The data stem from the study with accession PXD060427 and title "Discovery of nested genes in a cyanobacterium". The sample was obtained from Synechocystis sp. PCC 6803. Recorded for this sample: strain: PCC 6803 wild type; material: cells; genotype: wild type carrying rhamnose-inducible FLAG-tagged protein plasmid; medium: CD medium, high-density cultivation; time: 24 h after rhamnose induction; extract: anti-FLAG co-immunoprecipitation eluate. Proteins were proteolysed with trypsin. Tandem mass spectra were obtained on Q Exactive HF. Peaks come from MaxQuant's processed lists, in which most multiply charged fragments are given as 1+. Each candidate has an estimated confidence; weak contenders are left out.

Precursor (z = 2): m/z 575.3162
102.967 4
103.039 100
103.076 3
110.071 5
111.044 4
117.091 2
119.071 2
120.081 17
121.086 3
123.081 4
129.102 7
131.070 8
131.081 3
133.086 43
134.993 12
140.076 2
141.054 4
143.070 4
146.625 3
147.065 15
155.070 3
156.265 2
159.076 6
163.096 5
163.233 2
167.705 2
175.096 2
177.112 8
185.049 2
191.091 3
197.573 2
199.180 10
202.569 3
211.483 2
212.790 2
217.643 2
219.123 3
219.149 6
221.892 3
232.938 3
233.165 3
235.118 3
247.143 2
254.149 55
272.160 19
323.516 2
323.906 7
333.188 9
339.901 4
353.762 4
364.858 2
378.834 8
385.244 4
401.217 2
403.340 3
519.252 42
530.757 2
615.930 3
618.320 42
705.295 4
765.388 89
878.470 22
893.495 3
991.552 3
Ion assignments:
- y3, 333.19
- y5, 519.25
- y6, 618.32
- y7, 765.39
- y8, 878.47
- y9, 991.55
- b2, 159.08
- b3, 272.16
- b4, 385.24
- b3-18, 254.15
- a2, 131.08
- internal FV-28, 219.15
- internal FV, 247.14
- F immonium, 120.08
- F immonium 13C, 121.09
Proposed sequence: GTLIFVGETGR (confident, 99%)
Modifications: none
Mass error: -1.0 ppm
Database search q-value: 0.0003
From protein: Biliverdin reductase (bvdR, P72782)
Residues: 255-265